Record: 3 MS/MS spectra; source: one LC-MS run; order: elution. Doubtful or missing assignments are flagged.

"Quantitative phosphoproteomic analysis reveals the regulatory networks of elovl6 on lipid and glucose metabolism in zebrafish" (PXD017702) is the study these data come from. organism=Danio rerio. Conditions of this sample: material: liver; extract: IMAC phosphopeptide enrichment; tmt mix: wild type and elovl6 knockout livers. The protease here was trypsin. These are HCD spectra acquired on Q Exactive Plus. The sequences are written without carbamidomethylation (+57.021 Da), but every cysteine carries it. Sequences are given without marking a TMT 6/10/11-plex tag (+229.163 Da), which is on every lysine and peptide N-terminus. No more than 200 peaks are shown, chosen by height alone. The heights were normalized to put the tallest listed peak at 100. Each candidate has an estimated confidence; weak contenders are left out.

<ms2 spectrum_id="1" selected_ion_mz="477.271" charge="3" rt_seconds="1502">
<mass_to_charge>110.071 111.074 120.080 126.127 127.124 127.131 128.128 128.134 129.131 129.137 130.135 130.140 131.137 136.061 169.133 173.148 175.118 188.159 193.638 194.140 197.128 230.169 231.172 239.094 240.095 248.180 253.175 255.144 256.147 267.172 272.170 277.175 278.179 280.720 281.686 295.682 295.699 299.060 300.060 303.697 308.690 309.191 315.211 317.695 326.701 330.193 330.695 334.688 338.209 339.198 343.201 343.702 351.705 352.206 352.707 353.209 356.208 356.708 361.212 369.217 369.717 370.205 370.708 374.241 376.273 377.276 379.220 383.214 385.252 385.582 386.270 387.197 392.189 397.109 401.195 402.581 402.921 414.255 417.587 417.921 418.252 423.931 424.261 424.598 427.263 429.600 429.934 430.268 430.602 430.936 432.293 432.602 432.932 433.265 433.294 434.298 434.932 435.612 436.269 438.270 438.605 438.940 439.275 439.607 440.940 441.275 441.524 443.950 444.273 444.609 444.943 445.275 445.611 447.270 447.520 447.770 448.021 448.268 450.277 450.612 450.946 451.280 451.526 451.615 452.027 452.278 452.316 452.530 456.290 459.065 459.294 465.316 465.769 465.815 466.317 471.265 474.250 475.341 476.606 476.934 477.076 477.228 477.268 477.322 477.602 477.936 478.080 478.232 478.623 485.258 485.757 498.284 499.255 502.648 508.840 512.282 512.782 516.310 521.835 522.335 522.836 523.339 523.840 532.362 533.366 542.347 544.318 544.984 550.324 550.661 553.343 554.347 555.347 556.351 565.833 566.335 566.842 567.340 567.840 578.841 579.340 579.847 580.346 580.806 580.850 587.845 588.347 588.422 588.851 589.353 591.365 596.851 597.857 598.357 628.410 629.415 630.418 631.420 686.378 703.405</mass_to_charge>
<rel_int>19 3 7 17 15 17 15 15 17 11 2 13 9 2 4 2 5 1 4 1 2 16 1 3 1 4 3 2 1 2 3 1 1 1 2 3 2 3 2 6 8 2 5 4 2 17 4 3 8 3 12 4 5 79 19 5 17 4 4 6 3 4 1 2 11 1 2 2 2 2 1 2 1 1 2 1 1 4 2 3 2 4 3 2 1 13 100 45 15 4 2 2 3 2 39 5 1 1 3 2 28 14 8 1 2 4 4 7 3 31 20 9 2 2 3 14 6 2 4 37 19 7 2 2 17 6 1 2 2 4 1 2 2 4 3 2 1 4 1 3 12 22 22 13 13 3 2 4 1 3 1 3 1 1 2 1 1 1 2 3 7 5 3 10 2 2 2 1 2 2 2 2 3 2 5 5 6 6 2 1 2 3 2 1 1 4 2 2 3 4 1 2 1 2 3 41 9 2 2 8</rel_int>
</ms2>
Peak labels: 376.273 -> y1+ +K, 433.294 -> y2+ +G, 532.362 -> y3+ +V, 629.415 -> y4+ +P, 315.211 -> y4++, 386.270 -> b1+ +R, 193.638 -> b1++, 267.172 -> b2++ +F, 317.695 -> b3++ +T, 401.195 -> b4++ +S[+79.9663], 499.255 -> b6++ +PV, 516.310 -> b2-NH3+, 308.690 -> b3-H2O++, 703.405 -> b4-H3PO4+, 352.206 -> b4-H3PO4++, 392.189 -> b4-H2O++, 444.609 -> p-H3PO4+++, 471.265 -> p-H2O+++, 477.268 -> p+++, 120.080 -> imm. F, 230.169 -> whole tag, 126.127 -> tag reporter, 127.124 -> tag reporter, 127.131 -> tag reporter, 128.128 -> tag reporter, 128.134 -> tag reporter, 129.131 -> tag reporter, 129.137 -> tag reporter, 130.135 -> tag reporter, 130.140 -> tag reporter, 131.137 -> tag reporter, 194.140 -> b1++ isotope, 231.172 -> whole tag isotope, 309.191 -> b3-H2O++ isotope, 352.707 -> b4-H3PO4++ isotope, 353.209 -> b4-H3PO4++ 2nd isotope, 377.276 -> y1+ isotope, 434.298 -> y2+ isotope, 444.943 -> p-H3PO4+++ isotope, 445.275 -> p-H3PO4+++ 2nd isotope, 445.611 -> p-H3PO4+++ 3rd isotope, 477.602 -> p+++ isotope, 477.936 -> p+++ 2nd isotope, 533.366 -> y3+ isotope, 630.418 -> y4+ isotope, 631.420 -> y4+ 2nd isotope
ID: RFTS[+79.9663]PVGK (85%); RFT[+79.9663]SPVGK (10%)
The doubt is over which residue is modified.
Elemental formula: C56[13C]8H107N14[15N]2O18P | Taxon: Danio rerio | Precursor neutral mass: 1428.791 Da

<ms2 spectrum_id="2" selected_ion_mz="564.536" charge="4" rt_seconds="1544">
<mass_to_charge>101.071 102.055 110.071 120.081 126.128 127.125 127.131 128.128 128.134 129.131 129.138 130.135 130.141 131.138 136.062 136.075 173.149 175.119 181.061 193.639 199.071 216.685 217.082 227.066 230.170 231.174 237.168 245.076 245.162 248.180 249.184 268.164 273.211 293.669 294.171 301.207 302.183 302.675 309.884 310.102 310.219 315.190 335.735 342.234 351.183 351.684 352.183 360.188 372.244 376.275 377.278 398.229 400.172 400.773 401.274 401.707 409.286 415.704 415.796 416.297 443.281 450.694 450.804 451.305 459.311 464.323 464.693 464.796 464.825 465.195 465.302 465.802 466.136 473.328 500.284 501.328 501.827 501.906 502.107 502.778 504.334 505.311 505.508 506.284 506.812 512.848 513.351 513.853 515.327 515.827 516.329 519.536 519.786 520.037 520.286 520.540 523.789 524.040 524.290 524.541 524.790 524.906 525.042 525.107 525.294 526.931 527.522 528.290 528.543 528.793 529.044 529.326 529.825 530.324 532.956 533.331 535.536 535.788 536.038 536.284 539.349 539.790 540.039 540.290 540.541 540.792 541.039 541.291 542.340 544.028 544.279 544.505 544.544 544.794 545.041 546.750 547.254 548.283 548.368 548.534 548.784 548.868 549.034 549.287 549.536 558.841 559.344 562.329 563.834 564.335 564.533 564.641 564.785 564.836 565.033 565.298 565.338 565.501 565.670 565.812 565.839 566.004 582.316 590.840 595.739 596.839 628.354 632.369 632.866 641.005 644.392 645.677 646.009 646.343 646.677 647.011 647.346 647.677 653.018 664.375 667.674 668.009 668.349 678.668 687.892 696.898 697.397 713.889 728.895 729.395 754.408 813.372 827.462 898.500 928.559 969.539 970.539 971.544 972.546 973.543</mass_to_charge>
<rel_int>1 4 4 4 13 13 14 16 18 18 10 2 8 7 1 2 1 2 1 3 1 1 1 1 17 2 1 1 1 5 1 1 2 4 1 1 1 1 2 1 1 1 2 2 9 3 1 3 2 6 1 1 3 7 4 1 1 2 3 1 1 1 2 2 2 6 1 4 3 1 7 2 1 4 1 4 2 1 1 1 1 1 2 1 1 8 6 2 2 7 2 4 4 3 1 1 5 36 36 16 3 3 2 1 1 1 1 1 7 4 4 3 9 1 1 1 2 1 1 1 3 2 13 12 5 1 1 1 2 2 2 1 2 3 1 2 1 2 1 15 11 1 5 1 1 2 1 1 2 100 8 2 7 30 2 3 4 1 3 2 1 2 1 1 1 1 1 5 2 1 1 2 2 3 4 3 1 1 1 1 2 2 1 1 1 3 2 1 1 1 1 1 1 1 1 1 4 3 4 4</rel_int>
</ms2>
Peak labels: 376.275 -> y1+ +K, 533.331 -> y5++, 590.840 -> y6++ +D, 664.375 -> y7++ +F, 728.895 -> y8++ +E, 193.639 -> b1++ +R, 400.172 -> b4++ +MS[+79.9663]D, 464.693 -> b5++ +E, 595.739 -> b7++ +FD, 459.311 -> y2-CH4SO+, 506.284 -> y2-NH3+, 644.392 -> y4-CH4SO+, 501.328 -> y5-CH4SO++, 558.841 -> y6-CH4SO++, 696.898 -> y8-CH4SO++, 500.284 -> b2-NH3+, 293.669 -> b3-H3PO4++, 351.183 -> b4-H3PO4++, 415.704 -> b5-H3PO4++, 546.750 -> b7-H3PO4++, 540.039 -> p-H3PO4++++, 548.534 -> p-CH4SO++++, 564.533 -> p++++, 101.071 -> imm. Q, 102.055 -> imm. E, 120.081 -> imm. F, 230.170 -> whole tag, 126.128 -> tag reporter, 127.125 -> tag reporter, 127.131 -> tag reporter, 128.128 -> tag reporter, 128.134 -> tag reporter, 129.131 -> tag reporter, 129.138 -> tag reporter, 130.135 -> tag reporter, 130.141 -> tag reporter, 131.138 -> tag reporter, 231.174 -> whole tag isotope, 294.171 -> b3-H3PO4++ isotope, 351.684 -> b4-H3PO4++ isotope, 352.183 -> b4-H3PO4++ 2nd isotope, 377.278 -> y1+ isotope, 465.195 -> b5++ isotope, 501.827 -> y5-CH4SO++ isotope, 540.290 -> p-H3PO4++++ isotope, 540.541 -> p-H3PO4++++ 2nd isotope, 540.792 -> p-H3PO4++++ 3rd isotope, 547.254 -> b7-H3PO4++ isotope, 548.784 -> p-CH4SO++++ isotope, 549.034 -> p-CH4SO++++ 2nd isotope, 549.287 -> p-CH4SO++++ 3rd isotope, 559.344 -> y6-CH4SO++ isotope, 564.785 -> p++++ isotope, 565.033 -> p++++ 2nd isotope, 697.397 -> y8-CH4SO++ isotope, 729.395 -> y8++ isotope
ID: RMS[+79.9663]DEFDKGQM[+15.9949]K (90%)
Elemental formula: C84[13C]12H159N21[15N]3O31PS2 | Taxon: Danio rerio | Precursor neutral mass: 2254.115 Da

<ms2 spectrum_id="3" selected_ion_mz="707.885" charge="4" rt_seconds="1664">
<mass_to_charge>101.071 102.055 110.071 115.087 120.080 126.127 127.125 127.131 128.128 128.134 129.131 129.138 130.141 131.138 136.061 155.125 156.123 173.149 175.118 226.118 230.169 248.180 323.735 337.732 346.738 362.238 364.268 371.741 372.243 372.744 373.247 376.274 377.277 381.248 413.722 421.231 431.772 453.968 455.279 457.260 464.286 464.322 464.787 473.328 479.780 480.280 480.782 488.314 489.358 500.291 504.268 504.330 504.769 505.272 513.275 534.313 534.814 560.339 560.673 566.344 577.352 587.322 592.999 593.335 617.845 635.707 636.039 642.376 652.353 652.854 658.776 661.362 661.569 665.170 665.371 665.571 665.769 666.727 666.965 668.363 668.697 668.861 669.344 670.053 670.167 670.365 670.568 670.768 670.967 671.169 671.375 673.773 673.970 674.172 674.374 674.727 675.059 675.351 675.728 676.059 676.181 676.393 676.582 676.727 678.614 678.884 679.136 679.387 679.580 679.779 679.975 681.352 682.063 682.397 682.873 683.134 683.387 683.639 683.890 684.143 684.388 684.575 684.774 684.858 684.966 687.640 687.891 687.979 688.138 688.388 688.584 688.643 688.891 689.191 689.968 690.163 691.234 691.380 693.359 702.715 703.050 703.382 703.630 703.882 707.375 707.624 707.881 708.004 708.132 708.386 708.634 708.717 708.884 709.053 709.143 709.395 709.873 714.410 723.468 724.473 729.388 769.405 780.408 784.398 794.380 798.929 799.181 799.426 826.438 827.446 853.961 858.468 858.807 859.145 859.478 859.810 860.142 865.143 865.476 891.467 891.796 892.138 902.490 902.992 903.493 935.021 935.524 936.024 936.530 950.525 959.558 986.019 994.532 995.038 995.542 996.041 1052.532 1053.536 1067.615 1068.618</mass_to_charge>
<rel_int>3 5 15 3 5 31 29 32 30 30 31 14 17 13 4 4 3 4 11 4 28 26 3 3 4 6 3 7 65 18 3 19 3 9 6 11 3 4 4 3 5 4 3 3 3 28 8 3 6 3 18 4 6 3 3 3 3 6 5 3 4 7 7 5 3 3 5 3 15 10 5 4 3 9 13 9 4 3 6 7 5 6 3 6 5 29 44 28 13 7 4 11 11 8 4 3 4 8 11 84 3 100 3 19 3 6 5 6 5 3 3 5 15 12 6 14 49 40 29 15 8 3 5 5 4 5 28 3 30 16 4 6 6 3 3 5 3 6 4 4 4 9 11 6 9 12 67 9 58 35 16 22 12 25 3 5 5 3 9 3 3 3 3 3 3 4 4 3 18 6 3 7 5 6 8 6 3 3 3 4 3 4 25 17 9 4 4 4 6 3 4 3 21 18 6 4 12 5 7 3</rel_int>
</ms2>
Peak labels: 175.118 -> y1+ +R, 729.388 -> y6+, 826.438 -> y7+ +P, 413.722 -> y7++, 1052.532 -> y9+ +PE, 853.961 -> y13++, 902.490 -> y14++ +P, 994.532 -> y16++ +PS, 337.732 -> b2++ +SK, 421.231 -> b3++ +S[+79.9663], 513.275 -> b5++ +PS, 592.999 -> b10+++, 668.363 -> b12+++ +PE, 986.019 -> y16-NH3++, 372.243 -> b3-H3PO4++, 464.286 -> b5-H3PO4++, 683.387 -> p-H3PO4++++, 703.382 -> p-H2O++++, 703.630 -> p-NH3++++, 707.881 -> p++++, 101.071 -> imm. Q, 102.055 -> imm. E, 230.169 -> whole tag, 126.127 -> tag reporter, 127.125 -> tag reporter, 127.131 -> tag reporter, 128.128 -> tag reporter, 128.134 -> tag reporter, 129.131 -> tag reporter, 129.138 -> tag reporter, 130.141 -> tag reporter, 131.138 -> tag reporter, 372.744 -> b3-H3PO4++ isotope, 373.247 -> b3-H3PO4++ 2nd isotope, 464.787 -> b5-H3PO4++ isotope, 593.335 -> b10+++ isotope, 668.697 -> b12+++ isotope, 683.639 -> p-H3PO4++++ isotope, 683.890 -> p-H3PO4++++ 2nd isotope, 684.143 -> p-H3PO4++++ 3rd isotope, 703.882 -> p-NH3++++ isotope, 708.132 -> p++++ isotope, 708.386 -> p++++ 2nd isotope, 708.634 -> p++++ 3rd isotope, 827.446 -> y7+ isotope, 902.992 -> y14++ isotope, 903.493 -> y14++ 2nd isotope, 995.038 -> y16++ isotope, 995.542 -> y16++ 2nd isotope, 996.041 -> y16++ 3rd isotope, 1053.536 -> y9+ isotope
ID: SKS[+79.9663]PSPPKAEPEPPQLSER (80%); S[+79.9663]KSPSPPKAEPEPPQLSER (10%)
The doubt is over which residue is modified.
Taxon: Danio rerio | Precursor neutral mass: 2827.511 Da